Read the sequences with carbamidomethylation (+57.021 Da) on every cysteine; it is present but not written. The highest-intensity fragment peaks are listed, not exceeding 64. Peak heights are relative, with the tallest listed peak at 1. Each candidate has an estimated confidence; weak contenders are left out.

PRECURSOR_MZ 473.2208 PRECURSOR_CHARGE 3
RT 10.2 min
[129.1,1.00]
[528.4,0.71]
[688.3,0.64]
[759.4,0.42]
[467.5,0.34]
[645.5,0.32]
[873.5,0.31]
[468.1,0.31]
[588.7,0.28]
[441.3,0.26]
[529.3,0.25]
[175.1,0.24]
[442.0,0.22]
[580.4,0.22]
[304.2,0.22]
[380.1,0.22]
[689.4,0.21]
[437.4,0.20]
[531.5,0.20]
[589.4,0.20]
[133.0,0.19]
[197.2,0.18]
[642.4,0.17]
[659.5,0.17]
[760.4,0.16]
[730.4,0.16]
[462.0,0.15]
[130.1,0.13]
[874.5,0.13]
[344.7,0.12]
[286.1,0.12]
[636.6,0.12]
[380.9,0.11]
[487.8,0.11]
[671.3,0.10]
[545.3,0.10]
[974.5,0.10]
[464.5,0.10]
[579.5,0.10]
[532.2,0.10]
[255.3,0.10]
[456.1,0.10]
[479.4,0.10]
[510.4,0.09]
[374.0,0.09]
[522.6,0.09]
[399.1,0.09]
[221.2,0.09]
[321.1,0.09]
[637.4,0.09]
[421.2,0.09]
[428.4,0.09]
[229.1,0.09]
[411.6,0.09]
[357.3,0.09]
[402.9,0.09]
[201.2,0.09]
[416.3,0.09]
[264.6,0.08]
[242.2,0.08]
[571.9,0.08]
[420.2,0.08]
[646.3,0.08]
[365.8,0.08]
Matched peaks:
- y1, 175.1
- y2, 304.2
- y3, 441.3
- y3++, 221.2
- y4, 528.4
- y5, 688.3
- y5++, 344.7
- y6, 759.4
- y7, 873.5
- y8, 974.5
- y8++, 487.8
- y9++, 531.5
- y11++, 645.5
- b2, 242.2
- b5, 545.3
- b6, 659.5
- b7, 730.4
- b7++, 365.8
- y5-NH3, 671.3
- a4, 416.3
- p-H2O+++, 467.5
- y4 isotope, 529.3
- y5 isotope, 689.4
- y6 isotope, 760.4
- y7 isotope, 874.5
Matches:
1. KLDSTNACSHER	0.99
Precursor mass error: -0.7 ppm
Matched intensity: 49%
Source protein: LIM zinc-binding domain-containing protein (A0A913YTC3)
Position in protein: 62-73
Protein's organism: Exaiptasia diaphana

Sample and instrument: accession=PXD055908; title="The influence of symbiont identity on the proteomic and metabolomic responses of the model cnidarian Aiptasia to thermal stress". The specimen is from Exaiptasia diaphana. The protease here was trypsin. Mass spectrometer Orbitrap Fusion Lumos, fragmentation HCD. Fragment m/z values are accurate only to about 0.5.